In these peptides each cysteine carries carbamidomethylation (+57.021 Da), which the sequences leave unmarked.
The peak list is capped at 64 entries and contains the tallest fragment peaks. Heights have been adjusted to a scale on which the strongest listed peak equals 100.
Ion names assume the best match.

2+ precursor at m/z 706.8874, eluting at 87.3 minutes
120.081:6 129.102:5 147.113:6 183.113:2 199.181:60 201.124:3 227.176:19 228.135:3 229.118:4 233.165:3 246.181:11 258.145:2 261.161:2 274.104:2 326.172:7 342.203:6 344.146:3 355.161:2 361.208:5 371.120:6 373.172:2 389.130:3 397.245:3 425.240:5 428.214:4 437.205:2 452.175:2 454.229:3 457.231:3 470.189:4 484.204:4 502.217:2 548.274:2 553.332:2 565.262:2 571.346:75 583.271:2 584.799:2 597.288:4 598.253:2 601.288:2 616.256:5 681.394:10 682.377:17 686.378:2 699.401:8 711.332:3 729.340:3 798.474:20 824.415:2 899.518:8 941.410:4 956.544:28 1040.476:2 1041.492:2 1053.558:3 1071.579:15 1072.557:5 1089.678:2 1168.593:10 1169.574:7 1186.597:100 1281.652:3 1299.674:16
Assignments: 147.113: y1 | 246.181: y2 | 361.208: y3 | 571.346: y5 | 699.401: y6 | 798.474: y7 | 899.518: y8 | 956.544: y9 | 1071.579: y10 | 1186.597: y11 | 1299.674: y12 | 227.176: b2 | 342.203: b3 | 457.231: b4 | 129.102: y1-H2O | 553.332: y5-H2O | 681.394: y6-H2O | 682.377: y6-NH3 | 1053.558: y10-H2O | 1168.593: y11-H2O | 1169.574: y11-NH3 | 584.799: y11-H2O²⁺ | 597.288: b6-H2O | 824.415: b8-H2O | 199.181: a2 | 183.113: TV-H2O internal | 201.124: TV internal | 228.135: VQ internal | 229.118: LD internal | 258.145: GTV internal | 274.104: N(+0.98)GT internal | 326.172: PLD internal | 344.146: LDN(+0.98) internal | 373.172: N(+0.98)GTV internal | 389.130: DN(+0.98)GT internal | 425.240: PLDV internal | 454.229: QPLD internal
Likeliest peptide: ILDN(+0.98)GTVQPLDVK
Probability correct: 99%
Close rivals: none in contention
Elemental formula: C62H105N15O22
Theoretical neutral mass: 1411.7559 Da
Explained intensity: 86%
Backbone bonds with an ion: 11 of 12
Residues whose order the peaks leave open: P9-L10

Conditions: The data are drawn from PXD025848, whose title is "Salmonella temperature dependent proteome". Species of origin: Salmonella enterica subsp. enterica serovar Typhimurium str. 14028S. The sample: strain: 14028s (NCTC 12023); genotype: wild type; material: whole cell lysate; treatment: growth temperature 20 °C; medium: LB medium. Enzyme: trypsin. The peptides were measured on Q Exactive.